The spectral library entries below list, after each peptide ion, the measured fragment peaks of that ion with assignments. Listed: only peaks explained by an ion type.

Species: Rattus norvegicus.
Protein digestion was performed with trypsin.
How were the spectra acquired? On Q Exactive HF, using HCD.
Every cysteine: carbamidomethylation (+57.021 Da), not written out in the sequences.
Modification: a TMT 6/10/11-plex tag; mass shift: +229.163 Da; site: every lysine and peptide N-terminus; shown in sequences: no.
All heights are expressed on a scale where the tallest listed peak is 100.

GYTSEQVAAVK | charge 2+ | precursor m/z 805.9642
230.171 (83) (intact tag)
287.194 (22) (b1)
376.276 (100) (y1)
422.262 (16) (a2)
450.257 (20) (b2)
475.343 (31) (y2)
546.384 (39) (y3)
551.306 (19) (b3)
617.421 (46) (y4)
638.328 (9) (b4)
716.493 (20) (y5)
739.382 (7) (a5)
767.385 (25) (b5)
796.957 (25) (precursor-H2O^2+)
844.550 (20) (y6)
895.436 (32) (b6)
973.585 (12) (y7)
994.505 (30) (b7)
1060.623 (18) (y8)
1065.560 (26) (b8)
1136.577 (35) (b9)
1161.671 (20) (y9)
1235.664 (30) (b10)
Probability correct: 99%

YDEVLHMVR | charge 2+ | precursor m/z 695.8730
110.072 (42) (immonium H)
136.076 (41) (immonium Y)
175.119 (57) (y1)
230.171 (100) (intact tag)
393.232 (14) (b1)
493.762 (25) (b6^2+)
508.259 (21) (b2)
559.284 (10) (b7^2+)
637.302 (12) (b3)
655.363 (10) (y5)
686.868 (12) (precursor-H2O^2+)
687.362 (23) (precursor-NH3^2+)
736.372 (12) (b4)
754.438 (10) (y6)
849.456 (27) (b5)
883.486 (19) (y7)
986.514 (11) (b6)
998.509 (11) (y8)
Probability correct: 99%

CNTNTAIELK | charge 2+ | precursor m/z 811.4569
230.170 (100) (intact tag)
362.209 (10) (a1)
376.276 (86) (y1)
390.202 (21) (b1)
489.361 (63) (y2)
504.245 (11) (b2)
605.301 (18) (b3)
618.409 (27) (y3)
719.341 (14) (b4)
731.491 (17) (y4)
802.458 (22) (precursor-H2O^2+)
802.946 (49) (precursor-NH3^2+)
820.383 (10) (b5)
891.422 (26) (b6)
903.576 (13) (y6)
976.505 (7) (a7)
1004.504 (22) (b7)
1017.612 (11) (y7)
1133.548 (24) (b8)
1232.708 (12) (y9)
1246.629 (12) (b9)
Probability correct: 99%

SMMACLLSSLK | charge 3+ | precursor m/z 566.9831
104.054 (6) (immonium M)
133.043 (20) (immonium C(cam))
230.171 (25) (intact tag)
376.276 (100) (y1)
448.245 (6) (b2)
489.361 (87) (y2)
576.392 (29) (y3)
579.284 (18) (b3)
650.320 (27) (b4)
663.425 (61) (y4)
776.510 (12) (y5)
782.355 (7) (a5)
810.351 (47) (b5)
923.436 (26) (b6)
Probability correct: 99%